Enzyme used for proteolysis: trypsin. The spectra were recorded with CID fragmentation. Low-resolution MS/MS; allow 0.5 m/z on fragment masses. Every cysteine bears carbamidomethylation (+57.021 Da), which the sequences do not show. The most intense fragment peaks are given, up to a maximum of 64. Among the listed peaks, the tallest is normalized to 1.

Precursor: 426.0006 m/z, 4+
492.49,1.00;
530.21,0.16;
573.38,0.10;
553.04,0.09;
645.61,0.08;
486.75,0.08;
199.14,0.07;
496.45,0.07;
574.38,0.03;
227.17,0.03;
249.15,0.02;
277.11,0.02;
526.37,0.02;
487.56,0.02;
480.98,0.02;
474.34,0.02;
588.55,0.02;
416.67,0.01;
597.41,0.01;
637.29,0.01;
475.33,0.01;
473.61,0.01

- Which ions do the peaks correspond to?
  y13+++ 492.49; y14+++ 530.21; y9++ 553.04; y11++ 645.61; a2 199.14; y8++ 496.45; b2 227.17; b5 526.37

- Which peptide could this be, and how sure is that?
  1) LIGQNALQLFKKGDR, probability 99%

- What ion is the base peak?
  The m/z 492.49 peak is y13+++, meaning the last 13 residues (GQNALQLFKKGDR), charge 3+.

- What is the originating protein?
  Methylthioribose-1-phosphate isomerase (mtnA, O31662), residues 141 to 155.